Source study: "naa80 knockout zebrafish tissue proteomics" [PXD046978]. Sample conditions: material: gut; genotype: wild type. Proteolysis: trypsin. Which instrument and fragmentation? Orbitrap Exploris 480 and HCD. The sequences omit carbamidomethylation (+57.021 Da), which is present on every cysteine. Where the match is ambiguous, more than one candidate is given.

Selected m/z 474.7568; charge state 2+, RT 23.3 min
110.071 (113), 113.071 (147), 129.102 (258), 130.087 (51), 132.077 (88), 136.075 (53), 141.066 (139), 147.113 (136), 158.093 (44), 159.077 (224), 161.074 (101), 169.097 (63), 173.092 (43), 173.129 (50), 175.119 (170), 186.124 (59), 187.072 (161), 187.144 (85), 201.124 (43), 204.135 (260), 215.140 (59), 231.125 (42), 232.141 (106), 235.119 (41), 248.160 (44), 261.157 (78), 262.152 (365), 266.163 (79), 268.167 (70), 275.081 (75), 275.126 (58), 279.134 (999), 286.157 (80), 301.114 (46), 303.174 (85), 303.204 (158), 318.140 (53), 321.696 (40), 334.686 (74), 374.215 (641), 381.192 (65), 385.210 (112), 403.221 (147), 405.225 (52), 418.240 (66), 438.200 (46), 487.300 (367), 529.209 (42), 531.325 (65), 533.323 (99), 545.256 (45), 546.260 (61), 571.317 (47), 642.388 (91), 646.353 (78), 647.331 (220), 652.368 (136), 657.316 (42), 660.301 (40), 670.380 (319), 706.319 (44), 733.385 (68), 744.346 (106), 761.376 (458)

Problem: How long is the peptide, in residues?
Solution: 8 amino acid residues.

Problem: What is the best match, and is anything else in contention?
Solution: {"KHHPAVPY": "very likely, 90%"}

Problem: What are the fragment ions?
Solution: [(279.134, "y2"), (266.163, "b2"), (403.221, "b3"), (571.317, "b5"), (286.157, "b5++"), (670.380, "b6"), (385.210, "b3-H2O"), (652.368, "b6-H2O"), (642.388, "a6"), (268.167, "int PAV"), (405.225, "int HPAV"), (110.071, "Imm-H"), (136.075, "Imm-Y")]

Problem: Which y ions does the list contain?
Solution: y2.

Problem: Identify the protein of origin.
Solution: Anion exchange protein (slc4a1a, Q7ZZJ7), residues 822 to 829.

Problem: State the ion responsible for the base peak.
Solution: The peak at m/z 279.134 is y2: the last 2 residues (PY), charge 1+.

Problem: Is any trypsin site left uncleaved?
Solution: Yes: after K1 (1 in all).